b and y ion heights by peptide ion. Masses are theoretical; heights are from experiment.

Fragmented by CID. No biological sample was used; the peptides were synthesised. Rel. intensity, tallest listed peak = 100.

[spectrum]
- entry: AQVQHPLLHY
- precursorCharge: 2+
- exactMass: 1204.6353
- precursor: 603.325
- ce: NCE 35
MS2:
182.081 <4> "y1"
200.103 <20> "b2"
299.171 <11> "b3"
319.140 <23> "y2"
387.716 <6> "b7++"
390.214 <4> "y6++"
427.230 <6> "b4"
432.224 <9> "y3"
444.259 <5> "b8++"
454.243 <20> "y7++"
503.777 <65> "y8++"
512.788 <100> "b9++"
545.308 <10> "y4"
564.289 <46> "b5"
567.806 <10> "y9++"
642.361 <69> "y5"
661.342 <2> "b6"
774.426 <10> "b7"
779.420 <40> "y6"
887.510 <44> "b8"
907.478 <16> "y7"
1006.547 <28> "y8"
1024.569 <6> "b9"

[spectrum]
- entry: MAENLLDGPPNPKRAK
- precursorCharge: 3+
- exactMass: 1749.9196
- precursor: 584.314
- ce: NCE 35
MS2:
203.085 <6> "b2"
300.203 <1> "y5++"
332.127 <4> "b3"
357.224 <4> "y6++"
374.251 <2> "y3"
405.751 <3> "y7++"
446.170 <3> "b4"
454.277 <8> "y8++"
482.788 <42> "y9++"
502.346 <6> "y4"
540.301 <24> "y10++"
559.254 <18> "b5"
596.844 <27> "y11++"
599.399 <2> "y5"
653.385 <12> "y12++"
672.339 <6> "b6"
689.345 <5> "b13++"
710.407 <18> "y13++"
713.442 <2> "y6"
767.396 <9> "b14++"
774.928 <100> "y14++"
787.365 <5> "b7"
802.914 <7> "b15++"
810.494 <79> "y7"
907.547 <2> "y8"
941.440 <1> "b9"
964.569 <4> "y9"

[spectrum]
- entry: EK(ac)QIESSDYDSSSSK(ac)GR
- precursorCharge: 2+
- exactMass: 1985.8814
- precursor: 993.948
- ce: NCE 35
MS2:
300.155 <3> "b2"
402.246 <6> "y3"
428.214 <7> "b3"
489.278 <13> "y4"
514.736 <1> "y9++"
541.298 <10> "b4"
576.310 <19> "y5"
663.342 <22> "y6"
670.341 <12> "b5"
750.374 <42> "y7"
757.373 <6> "b6"
780.345 <1> "y14++"
844.405 <11> "b7"
865.401 <49> "y8"
929.427 <11> "y16++"
959.432 <10> "b8"
1028.464 <35> "y9"
1122.495 <12> "b9"
1143.491 <33> "y10"
1230.523 <47> "y11"
1237.522 <14> "b10"
1317.555 <100> "y12"
1324.554 <4> "b11"
1411.586 <6> "b12"
1446.598 <57> "y13"
1498.618 <3> "b13"
1559.682 <17> "y14"
1585.650 <2> "b14"
1687.741 <8> "y15"
1755.755 <6> "b15"
1812.777 <2> "b16"

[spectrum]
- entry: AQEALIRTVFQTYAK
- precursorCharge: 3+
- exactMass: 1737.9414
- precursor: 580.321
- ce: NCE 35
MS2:
200.103 <7> "b2"
329.146 <3> "b3"
379.198 <2> "y6++"
391.730 <2> "b7++"
400.183 <1> "b4"
442.253 <3> "b8++"
482.261 <7> "y4"
491.788 <12> "b9++"
513.267 <4> "b5"
557.306 <8> "y9++"
565.322 <4> "b10++"
610.320 <2> "y5"
613.848 <9> "y10++"
626.351 <3> "b6"
629.351 <1> "b11++"
670.390 <9> "y11++"
705.909 <23> "y12++"
757.388 <23> "y6"
761.407 <5> "b13++"
770.430 <100> "y13++"
782.452 <2> "b7"
796.925 <1> "b14++"
856.456 <3> "y7"
883.500 <1> "b8"
957.504 <2> "y8"
982.568 <1> "b9"

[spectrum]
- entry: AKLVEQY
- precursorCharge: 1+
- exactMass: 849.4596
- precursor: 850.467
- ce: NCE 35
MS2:
310.140 <10> "y2"
313.223 <5> "b3"
412.292 <42> "b4"
439.182 <8> "y3"
538.251 <11> "y4"
541.334 <69> "b5"
651.335 <56> "y5"
669.393 <100> "b6"
779.430 <5> "y6"

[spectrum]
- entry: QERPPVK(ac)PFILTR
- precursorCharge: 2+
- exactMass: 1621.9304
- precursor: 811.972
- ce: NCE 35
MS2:
276.167 <1> "y2"
354.195 <5> "b6++"
389.251 <4> "y3"
414.210 <19> "b3"
439.248 <3> "b7++"
487.775 <1> "b8++"
502.335 <2> "y4"
556.845 <4> "y9++"
561.309 <4> "b9++"
605.371 <23> "y10++"
608.315 <3> "b5"
617.851 <6> "b10++"
649.403 <2> "y5"
674.393 <9> "b11++"
683.422 <45> "y11++"
707.383 <5> "b6"
724.917 <4> "b12++"
746.456 <18> "y6"
747.943 <11> "y12++"
877.489 <23> "b7"
916.561 <7> "y7"
1015.630 <2> "y8"
1112.683 <7> "y9"
1121.610 <5> "b9"
1209.735 <100> "y10"
1234.694 <8> "b10"
1347.778 <4> "b11"
1448.826 <9> "b12"

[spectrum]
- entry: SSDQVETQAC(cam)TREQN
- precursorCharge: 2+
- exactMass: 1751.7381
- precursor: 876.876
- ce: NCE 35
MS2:
290.098 <2> "b3"
418.157 <18> "b4"
517.225 <21> "b5"
546.263 <31> "y4"
618.767 <3> "y10++"
646.268 <26> "b6"
647.311 <60> "y5"
668.302 <2> "y11++"
732.331 <16> "y12++"
747.316 <14> "b7"
789.844 <13> "y13++"
807.341 <86> "y6"
810.850 <3> "b14++"
833.360 <6> "y14++"
946.411 <44> "b9"
1006.437 <46> "y8"
1106.442 <17> "b10"
1107.485 <100> "y9"
1207.490 <14> "b11"
1236.527 <76> "y10"
1335.596 <20> "y11"
1578.681 <5> "y13"

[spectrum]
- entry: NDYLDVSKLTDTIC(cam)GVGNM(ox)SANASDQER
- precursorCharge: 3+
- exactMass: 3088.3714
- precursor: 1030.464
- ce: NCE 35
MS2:
304.162 <3> "y2"
317.643 <1> "y5++"
353.162 <2> "y6++"
393.140 <13> "b3"
410.183 <1> "y7++"
432.220 <14> "y3"
445.702 <2> "y8++"
468.227 <4> "b8++"
489.218 <4> "y9++"
506.225 <9> "b4"
524.769 <6> "b9++"
547.247 <18> "y4"
562.735 <4> "y10++"
575.293 <3> "b10++"
619.757 <4> "y11++"
621.251 <20> "b5"
632.806 <5> "b11++"
634.279 <38> "y5"
648.268 <25> "y12++"
683.330 <8> "b12++"
697.802 <8> "y13++"
705.316 <35> "y6"
720.320 <20> "b6"
726.313 <37> "y14++"
739.872 <9> "b13++"
806.328 <73> "y15++"
807.352 <21> "b7"
819.359 <52> "y7"
848.398 <20> "b15++"
862.870 <14> "y16++"
890.396 <45> "y8"
897.933 <15> "b16++"
913.394 <27> "y17++"
926.443 <28> "b17++"
935.447 <19> "b8"
970.907 <24> "y18++"
977.428 <64> "y9"
983.465 <24> "b18++"
1021.431 <33> "y19++"
1048.531 <23> "b9"
1056.982 <19> "b19++"
1077.973 <18> "y20++"
1100.498 <21> "b20++"
1124.464 <15> "y10"
1136.017 <18> "b21++"
1142.021 <24> "y21++"
1149.579 <23> "b10"
1185.537 <28> "y22++"
1193.038 <18> "b22++"
1228.557 <25> "b23++"
1235.071 <21> "y23++"
1238.507 <31> "y11"
1264.606 <30> "b11"
1272.073 <10> "b24++"
1292.584 <38> "y24++"
1295.528 <100> "y12"
1329.587 <10> "b25++"
1349.126 <17> "y25++"
1365.653 <21> "b12"
1393.616 <7> "b26++"
1394.596 <4> "y13"
1430.658 <10> "y26++"
1451.618 <19> "y14"
1458.137 <18> "b27++"
1478.737 <27> "b13"
1488.172 <5> "y27++"
1611.649 <14> "y15"
1638.768 <14> "b14"
1724.733 <1> "y16"
1794.858 <13> "b16"
1825.780 <3> "y17"
1851.879 <3> "b17"
1965.922 <2> "b18"

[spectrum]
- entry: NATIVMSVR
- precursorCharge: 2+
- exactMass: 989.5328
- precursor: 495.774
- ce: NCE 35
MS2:
175.119 <8> "y1"
186.087 <25> "b2"
274.187 <9> "y2"
287.135 <22> "b3"
361.219 <19> "y3"
400.219 <27> "b4"
403.234 <8> "y7++"
438.752 <11> "y8++"
492.260 <6> "y4"
591.328 <100> "y5"
630.328 <11> "b6"
704.412 <59> "y6"
717.360 <6> "b7"
805.460 <84> "y7"
816.428 <5> "b8"
876.497 <2> "y8"

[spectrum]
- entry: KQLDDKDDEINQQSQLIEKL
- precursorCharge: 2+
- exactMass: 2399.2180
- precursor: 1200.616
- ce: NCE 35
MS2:
370.245 <3> "b3"
389.239 <4> "y3"
485.272 <30> "b4"
502.324 <10> "y4"
600.299 <40> "b5"
600.791 <6> "b10++"
615.408 <11> "y5"
728.394 <21> "b6"
743.466 <4> "y6"
779.410 <2> "y13++"
829.387 <3> "b14++"
830.498 <27> "y7"
843.421 <34> "b7"
893.416 <9> "b15++"
900.971 <6> "y15++"
949.958 <21> "b16++"
958.557 <90> "y8"
1006.500 <46> "b17++"
1015.997 <4> "y17++"
1071.021 <51> "b18++"
1072.540 <37> "y18++"
1086.615 <16> "y9"
1087.490 <31> "b9"
1135.069 <100> "b19++"
1136.569 <29> "y19++"
1200.574 <3> "b10"
1313.742 <27> "y11"
1314.617 <35> "b11"
1442.785 <100> "y12"
1557.812 <69> "y13"
1570.734 <30> "b13"
1657.766 <12> "b14"
1672.839 <26> "y14"
1785.825 <17> "b15"
1800.934 <50> "y15"
1898.909 <27> "b16"
1915.961 <45> "y16"

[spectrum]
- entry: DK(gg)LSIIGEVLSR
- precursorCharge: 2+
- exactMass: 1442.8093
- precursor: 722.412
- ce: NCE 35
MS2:
262.151 <15> "y2"
330.687 <4> "y6++"
358.172 <27> "b2"
375.235 <21> "y3"
443.771 <2> "y8++"
471.256 <54> "b3"
474.303 <25> "y4"
543.830 <1> "y10++"
558.288 <14> "b4"
591.840 <2> "b10++"
603.346 <11> "y5"
635.356 <4> "b11++"
660.367 <100> "y6"
664.898 <36> "y11++"
671.372 <40> "b5"
773.452 <67> "y7"
784.456 <38> "b6"
841.478 <5> "b7"
886.536 <22> "y8"
970.520 <6> "b8"
973.568 <55> "y9"
1069.589 <10> "b9"
1086.652 <23> "y10"
1182.673 <3> "b10"